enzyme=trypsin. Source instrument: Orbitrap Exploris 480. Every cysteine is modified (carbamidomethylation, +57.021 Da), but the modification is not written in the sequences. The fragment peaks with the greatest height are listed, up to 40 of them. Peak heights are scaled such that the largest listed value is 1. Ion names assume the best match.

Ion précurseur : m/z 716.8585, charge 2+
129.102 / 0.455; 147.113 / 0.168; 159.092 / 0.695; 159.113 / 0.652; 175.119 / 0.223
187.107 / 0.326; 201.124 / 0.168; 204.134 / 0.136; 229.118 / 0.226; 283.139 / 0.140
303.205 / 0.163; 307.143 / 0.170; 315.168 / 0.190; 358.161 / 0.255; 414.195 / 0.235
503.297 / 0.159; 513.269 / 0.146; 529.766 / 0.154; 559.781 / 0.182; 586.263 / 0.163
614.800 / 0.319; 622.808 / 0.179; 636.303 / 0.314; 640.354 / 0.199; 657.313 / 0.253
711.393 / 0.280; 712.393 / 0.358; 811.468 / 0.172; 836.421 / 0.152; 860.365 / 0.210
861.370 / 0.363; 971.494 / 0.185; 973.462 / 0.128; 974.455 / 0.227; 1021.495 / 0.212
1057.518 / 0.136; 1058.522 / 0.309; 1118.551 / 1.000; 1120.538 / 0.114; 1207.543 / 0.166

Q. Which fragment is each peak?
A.
- 147.113: y1
- 307.143: y2
- 636.303: y5
- 836.421: y7
- 1021.495: y9
- 1118.551: y10
- 559.781: y10++
- 187.107: b2
- 315.168: b3
- 129.102: y1-H2O
- 614.800: y11-H2O++
- 159.113: a2
- 283.139: int QPG

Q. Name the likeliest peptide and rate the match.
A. SVQPGQTVSIECK - high, 99%

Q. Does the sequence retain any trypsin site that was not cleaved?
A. None were missed.